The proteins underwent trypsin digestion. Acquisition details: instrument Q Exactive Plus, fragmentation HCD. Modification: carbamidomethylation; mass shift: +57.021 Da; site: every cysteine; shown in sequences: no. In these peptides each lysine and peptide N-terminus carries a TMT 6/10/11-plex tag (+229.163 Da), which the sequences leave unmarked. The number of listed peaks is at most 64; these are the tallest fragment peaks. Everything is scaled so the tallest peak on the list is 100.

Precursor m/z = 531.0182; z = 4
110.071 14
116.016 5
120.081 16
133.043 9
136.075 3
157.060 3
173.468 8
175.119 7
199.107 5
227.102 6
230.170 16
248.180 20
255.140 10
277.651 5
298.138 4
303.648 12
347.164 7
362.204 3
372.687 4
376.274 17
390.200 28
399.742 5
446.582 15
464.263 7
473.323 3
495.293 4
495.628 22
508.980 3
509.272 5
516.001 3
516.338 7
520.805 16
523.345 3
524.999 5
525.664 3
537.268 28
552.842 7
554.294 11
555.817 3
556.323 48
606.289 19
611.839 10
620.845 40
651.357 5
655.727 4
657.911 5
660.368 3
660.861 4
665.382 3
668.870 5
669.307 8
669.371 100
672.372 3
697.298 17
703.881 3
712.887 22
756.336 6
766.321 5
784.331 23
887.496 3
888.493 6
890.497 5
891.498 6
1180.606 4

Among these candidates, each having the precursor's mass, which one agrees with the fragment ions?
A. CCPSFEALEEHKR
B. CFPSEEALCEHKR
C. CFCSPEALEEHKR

It's C: CFCSPEALEEHKR.

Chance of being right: 0.99
Fragment assignments:
- 175.12: y1
- 399.74: y4^2
- 464.26: y5^2
- 520.81: y6^2
- 556.32: y7^2
- 620.85: y8^2
- 669.37: y9^2
- 446.58: y9^3
- 712.89: y10^2
- 390.20: b1
- 537.27: b2
- 697.30: b3
- 784.33: b4
- 611.84: y8-H2O^2
- 660.37: y9-H2O^2
- 660.86: y9-NH3^2
- 703.88: y10-H2O^2
- 766.32: b4-H2O
- 362.20: a1
- 509.27: a2
- 669.31: a3
- 756.34: a4
- 199.11: int PE-CO
- 227.10: int PE
- 298.14: int PEA
- 110.07: immonium H
- 120.08: immonium F
- 133.04: immonium C(cam)
- 230.17: tag ion